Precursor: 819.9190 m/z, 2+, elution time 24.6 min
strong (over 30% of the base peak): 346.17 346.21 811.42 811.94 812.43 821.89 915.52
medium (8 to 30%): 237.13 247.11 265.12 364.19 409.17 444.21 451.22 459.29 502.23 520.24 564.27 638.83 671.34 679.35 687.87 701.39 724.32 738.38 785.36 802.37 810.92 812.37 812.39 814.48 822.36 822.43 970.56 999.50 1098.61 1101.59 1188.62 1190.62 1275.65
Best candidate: YTVSSGETINQIAQK - confident
PTMs: none
Formula: C70H115N19O26
Precursor neutral mass: 1637.823 Da
Order not fixed by the main ion series: G6-E7, N10-Q11, A13-K15
Fragment matches: {"y3": 346.21, "y4": 459.29, "y6": 701.39, "y7": 814.48, "y8": 915.52, "y10": 1101.59, "y11": 1188.62, "y12": 1275.65, "y13^2": 687.87, "y14^2": 738.38, "b2": 265.12, "b3": 364.19, "b4": 451.22, "b7": 724.32, "y13-17^2": 679.35, "b3-18": 346.17, "b5-18": 520.24, "a2": 237.13, "precursor-18^2": 810.92}

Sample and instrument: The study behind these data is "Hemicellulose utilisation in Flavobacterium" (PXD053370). The analysed material came from Flavobacterium sp. F52. Experimental condition: strain: DSM2064 (UW101); material: whole cells; medium: minimal A medium with glucose. Proteolysis: trypsin. Instrument for these spectra: Orbitrap Fusion.